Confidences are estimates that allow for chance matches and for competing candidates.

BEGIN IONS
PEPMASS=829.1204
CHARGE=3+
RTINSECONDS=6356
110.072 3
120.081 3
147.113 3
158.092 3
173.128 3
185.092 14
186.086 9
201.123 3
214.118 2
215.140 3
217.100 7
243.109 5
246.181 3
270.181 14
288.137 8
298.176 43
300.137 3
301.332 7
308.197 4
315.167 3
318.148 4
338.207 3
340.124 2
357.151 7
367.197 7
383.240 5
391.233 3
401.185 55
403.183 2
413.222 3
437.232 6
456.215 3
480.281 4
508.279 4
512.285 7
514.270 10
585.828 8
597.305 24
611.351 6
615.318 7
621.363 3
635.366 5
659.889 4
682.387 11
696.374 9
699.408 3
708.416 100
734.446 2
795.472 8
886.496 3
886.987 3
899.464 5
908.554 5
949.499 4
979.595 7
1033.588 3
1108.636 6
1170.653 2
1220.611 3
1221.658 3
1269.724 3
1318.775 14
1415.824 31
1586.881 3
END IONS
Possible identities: {"(ac)-AALCLTVNAGNPPLEALLAVEHVK": "99%"}
Molecular formula: C111H185N29O33S
Explained intensity: 86%
Backbone bonds with an ion: 19 of 23
From protein: Bifunctional glutamate/proline--tRNA ligase (Eprs1, Q8CGC7)
Position in protein: 2-25
Precursor neutral mass: 2484.339 Da
Order not shown by the fragments: A1-A2, N8-A9, G10-N11, P13-L14
Fragment matches: Imm-H 110.072 | y1 147.113 | int. NA-CO 158.092 | int. TV-CO 173.128 | b2 185.092 | int. NA 186.086 | int. TV 201.123 | int. VN 214.118 | int. LT 215.140 | int. LC 217.100 | int. NAG 243.109 | y2 246.181 | a3 270.181 | int. ALC 288.137 | b3 298.176 | int. CLT-H2O 300.137 | int. PPL 308.197 | int. TVN 315.167 | int. CLT 318.148 | int. NAGN 357.151 | y3 383.240 | b4 401.185 | int. PPLEA 508.279 | y4 512.285 | b5 514.270 | b6-H2O 597.305 | y5 611.351 | b6 615.318 | int. PPLEAL 621.363 | y12 2+ 659.889 | y6 682.387 | b7-H2O 696.374 | y13-H2O 2+ 699.408 | y13 2+ 708.416 | y7 795.472 | y17 2+ 886.496 | b9 899.464 | y8 908.554 | y9 979.595 | y10 1108.636 | y12 1318.775 | y13 1415.824 | y15 1586.881

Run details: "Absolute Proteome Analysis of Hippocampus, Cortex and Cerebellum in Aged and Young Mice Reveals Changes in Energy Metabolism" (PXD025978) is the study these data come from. The sample was prepared from Mus musculus. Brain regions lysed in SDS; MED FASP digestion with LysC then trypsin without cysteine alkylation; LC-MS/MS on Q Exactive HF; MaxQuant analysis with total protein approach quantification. Sample conditions: strain: C57BL/10J; extract: SDS lysate, MED FASP LysC and trypsin digest. Cleaved with trypsin. The instrument was Q Exactive HF, and the fragmentation method was HCD.